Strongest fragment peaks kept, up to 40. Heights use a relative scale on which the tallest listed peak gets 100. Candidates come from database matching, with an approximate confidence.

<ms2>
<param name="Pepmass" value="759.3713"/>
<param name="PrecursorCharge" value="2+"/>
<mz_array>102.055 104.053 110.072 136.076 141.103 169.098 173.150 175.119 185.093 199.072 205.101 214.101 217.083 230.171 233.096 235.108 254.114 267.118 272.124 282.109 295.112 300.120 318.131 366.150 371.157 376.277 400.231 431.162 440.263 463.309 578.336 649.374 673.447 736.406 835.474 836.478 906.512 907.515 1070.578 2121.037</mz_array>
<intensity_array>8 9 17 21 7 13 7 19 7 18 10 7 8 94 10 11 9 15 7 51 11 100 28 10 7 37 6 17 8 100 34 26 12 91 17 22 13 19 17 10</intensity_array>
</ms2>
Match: DTTMYAVSADSK[TMT6plex], probability 0.99
Modified residues: a TMT 6/10/11-plex tag on K12 | Chemical formula: C61[13C]4H105N14[15N]O24S | Cleavages seen: 9 of 11 | Protein: Mitochondrial-processing peptidase subunit alpha (PMPCA, Q10713) | Organism: Homo sapiens | Precursor neutral mass: 1516.728 Da | Order not shown by the fragments: D1-T2, M4-Y5
Identified fragments: imm(M) = 104.053, imm(Y) = 136.076, b2-H2O = 199.072, int TM-CO = 205.101, b2 = 217.083, cleaved tag = 230.171, int TM = 233.096, int YA = 235.108, int MY-CO = 267.118, int MY = 295.112, b3-H2O = 300.120, b3 = 318.131, int MYA = 366.150, y1 = 376.277, b4-H2O = 431.162, y2 = 463.309, y3 = 578.336, y4 = 649.374, y5 = 736.406, y6 = 835.474, y7 = 906.512

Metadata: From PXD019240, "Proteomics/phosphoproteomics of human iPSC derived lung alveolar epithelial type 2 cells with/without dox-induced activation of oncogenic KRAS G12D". The analysed material came from Homo sapiens. Protein cleavage by trypsin. Data were collected on Q Exactive HF-X. The software merged each recognised isotope cluster into one peak at charge 1.